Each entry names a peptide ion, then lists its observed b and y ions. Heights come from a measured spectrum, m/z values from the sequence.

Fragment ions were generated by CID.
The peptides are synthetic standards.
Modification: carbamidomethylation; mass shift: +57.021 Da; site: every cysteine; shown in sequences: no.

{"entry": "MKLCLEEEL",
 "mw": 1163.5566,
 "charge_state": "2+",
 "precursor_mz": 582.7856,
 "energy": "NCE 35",
 "peak_list": [[260.1427,35,"b2"],[261.1445,15,"y2"],[373.2268,22,"b3"],[388.1957,9,"b6²⁺"],[390.1871,19,"y3"],[452.7170,20,"b7²⁺"],[517.2383,100,"b8²⁺"],[519.2297,32,"y4"],[533.2574,47,"b4"],[632.3137,33,"y5"],[646.3415,78,"b5"],[775.3841,83,"b6"],[792.3444,21,"y6"],[904.4267,65,"b7"],[905.4285,97,"y7"],[1033.5234,86,"y8"]]}

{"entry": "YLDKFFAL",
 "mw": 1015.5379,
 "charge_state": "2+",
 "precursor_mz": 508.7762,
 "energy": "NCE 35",
 "peak_list": [[203.1390,9,"y2"],[260.6419,2,"b4²⁺"],[277.1547,28,"b2"],[350.2074,2,"y3"],[392.1816,6,"b3"],[443.2289,14,"b7²⁺"],[497.2758,2,"y4"],[520.2766,2,"b4"],[625.3708,5,"y5"],[667.3450,4,"b5"],[740.3978,100,"y6"],[814.4134,18,"b6"],[853.4818,6,"y7"],[885.4505,43,"b7"]]}

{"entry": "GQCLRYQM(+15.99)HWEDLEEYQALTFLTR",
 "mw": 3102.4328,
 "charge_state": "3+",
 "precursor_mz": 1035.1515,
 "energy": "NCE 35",
 "peak_list": [[346.1180,1,"b3"],[389.2507,7,"y3"],[459.2020,1,"b4"],[536.3191,25,"y4"],[595.7633,18,"b9²⁺"],[615.3032,8,"b5"],[621.3299,3,"y10²⁺"],[637.3668,42,"y5"],[685.8512,3,"y11²⁺"],[688.8030,34,"b10²⁺"],[742.3932,2,"y12²⁺"],[750.4509,42,"y6"],[753.3243,40,"b11²⁺"],[778.3665,22,"b6"],[799.9067,3,"y13²⁺"],[810.8378,100,"b12²⁺"],[821.4880,58,"y7"],[864.4280,6,"y14²⁺"],[867.3798,61,"b13²⁺"],[906.4250,20,"b7"],[931.9011,99,"b14²⁺"],[949.5466,65,"y8"],[957.4677,11,"y15²⁺"],[996.4224,85,"b15²⁺"],[1025.9971,9,"y16²⁺"],[1053.4604,12,"b8"],[1077.9540,56,"b16²⁺"],[1099.5148,5,"y17²⁺"],[1112.6099,62,"y9"],[1141.9833,57,"b17²⁺"],[1163.5441,6,"y18²⁺"],[1177.5018,56,"b18²⁺"],[1190.5194,22,"b9"],[1234.0439,53,"b19²⁺"],[1241.6525,53,"y10"],[1245.0757,9,"y19²⁺"],[1284.5677,27,"b20²⁺"],[1323.1263,2,"y20²⁺"],[1358.1019,6,"b21²⁺"],[1370.6951,50,"y11"],[1376.5986,5,"b10"],[1379.6683,5,"y21²⁺"],[1414.6440,14,"b22²⁺"],[1459.6836,6,"y22²⁺"],[1465.1678,1,"b23²⁺"],[1483.7792,26,"y12"],[1505.6412,1,"b11"],[1523.7129,1,"y23²⁺"],[1598.8060,17,"y13"],[1620.6682,1,"b12"],[1727.8486,12,"y14"],[1733.7523,1,"b13"],[1913.9280,3,"y15"]]}

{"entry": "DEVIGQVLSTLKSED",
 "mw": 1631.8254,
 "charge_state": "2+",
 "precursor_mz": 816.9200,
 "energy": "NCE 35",
 "peak_list": [[245.0768,12,"b2"],[263.0874,2,"y2"],[344.1452,27,"b3"],[350.1194,17,"y3"],[457.2293,15,"b4"],[478.2144,50,"y4"],[496.2690,2,"y9²⁺"],[514.2507,5,"b5"],[560.2982,2,"y10²⁺"],[588.8090,1,"y11²⁺"],[591.2985,20,"y5"],[642.3093,21,"b6"],[645.3510,11,"y12²⁺"],[685.8799,13,"b13²⁺"],[692.3461,33,"y6"],[694.8852,15,"y13²⁺"],[741.3777,100,"b7"],[750.4012,64,"b14²⁺"],[759.4065,6,"y14²⁺"],[779.3781,80,"y7"],[854.4618,51,"b8"],[892.4622,51,"y8"],[941.4938,23,"b9"],[991.5306,22,"y9"],[1042.5415,10,"b10"],[1119.5892,22,"y10"],[1155.6256,35,"b11"],[1176.6107,62,"y11"],[1283.7206,21,"b12"],[1289.6947,22,"y12"],[1370.7526,18,"b13"],[1388.7632,2,"y13"]]}

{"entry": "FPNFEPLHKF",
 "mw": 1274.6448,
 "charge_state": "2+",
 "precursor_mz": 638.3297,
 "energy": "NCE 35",
 "peak_list": [[245.1284,7,"b2"],[294.1812,16,"y2"],[359.1714,7,"b3"],[431.2401,10,"y3"],[459.2476,2,"y7²⁺"],[491.7427,7,"b8²⁺"],[506.2398,10,"b4"],[516.2691,16,"y8²⁺"],[544.3242,2,"y4"],[555.7902,100,"b9²⁺"],[564.7955,80,"y9²⁺"],[641.3770,4,"y5"],[732.3351,1,"b6"],[770.4196,11,"y6"],[845.4192,7,"b7"],[917.4880,10,"y7"],[982.4781,29,"b8"],[1031.5309,15,"y8"],[1110.5731,2,"b9"],[1128.5836,1,"y9"]]}